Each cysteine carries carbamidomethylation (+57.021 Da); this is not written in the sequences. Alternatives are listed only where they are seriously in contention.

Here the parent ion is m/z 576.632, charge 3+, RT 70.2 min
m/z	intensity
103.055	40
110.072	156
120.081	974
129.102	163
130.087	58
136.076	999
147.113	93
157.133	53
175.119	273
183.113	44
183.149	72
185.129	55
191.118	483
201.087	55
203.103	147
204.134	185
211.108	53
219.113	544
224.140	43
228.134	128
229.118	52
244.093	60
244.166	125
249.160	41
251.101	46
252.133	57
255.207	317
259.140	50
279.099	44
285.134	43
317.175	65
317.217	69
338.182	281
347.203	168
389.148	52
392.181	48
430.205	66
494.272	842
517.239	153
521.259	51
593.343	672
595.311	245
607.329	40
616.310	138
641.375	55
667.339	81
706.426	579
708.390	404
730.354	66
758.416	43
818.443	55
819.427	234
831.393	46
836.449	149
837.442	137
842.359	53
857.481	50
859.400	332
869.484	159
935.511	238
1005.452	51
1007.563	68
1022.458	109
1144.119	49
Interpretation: KCEVVNEYLVFATR
Certainty: 99%
Elemental formula: C77H122N20O23S; Share of listed intensity explained: 52%; Cleavages seen: 9 of 13; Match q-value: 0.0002; Protein: Megalin, isoform A (mgl, A8JTM7); Observed mass: 1726.874 Da
Fragment assignments:
103.055	40	unknown
110.072	156	unknown
120.081	974	imm. F
129.102	163	unknown
130.087	58	unknown
136.076	999	imm. Y
147.113	93	unknown
157.133	53	unknown
175.119	273	y1
183.113	44	unknown
183.149	72	unknown
185.129	55	unknown
191.118	483	unknown
201.087	55	unknown
203.103	147	unknown
204.134	185	unknown
211.108	53	int. EV-H2O
219.113	544	unknown
224.140	43	unknown
228.134	128	unknown
229.118	52	int. EV
244.093	60	int. NE
244.166	125	unknown
249.160	41	unknown
251.101	46	unknown
252.133	57	unknown
255.207	317	unknown
259.140	50	y2-NH3
279.099	44	unknown
285.134	43	unknown
317.175	65	unknown
317.217	69	unknown
338.182	281	unknown
347.203	168	y3
389.148	52	int. CEV
392.181	48	unknown
430.205	66	b7 2+
494.272	842	y4
517.239	153	b4
521.259	51	unknown
593.343	672	y5
595.311	245	unknown
607.329	40	unknown
616.310	138	b5
641.375	55	unknown
667.339	81	unknown
706.426	579	y6
708.390	404	unknown
730.354	66	b6
758.416	43	unknown
818.443	55	unknown
819.427	234	unknown
831.393	46	unknown
836.449	149	unknown
837.442	137	unknown
842.359	53	b7-NH3
857.481	50	unknown
859.400	332	b7
869.484	159	y7
935.511	238	unknown
1005.452	51	b8-NH3
1007.563	68	unknown
1022.458	109	b8
1144.119	49	unknown
Likely co-fragmented peptide: FAVQLDYLGK [z=2] - 147.113 [y1]; 204.134 [y2]; 219.113 [b2]; 317.217 [y3]; 595.311 [y5]; 708.390 [y6]; 836.449 [y7]

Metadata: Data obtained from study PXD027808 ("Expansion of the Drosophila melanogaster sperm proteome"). Sampled organism(s): Drosophila melanogaster. Conditions of this sample: strain: w1118; material: sperm from seminal vesicles; time: 7 days old; medium: cornmeal medium. Proteolysis was carried out with trypsin. MS used: Q Exactive.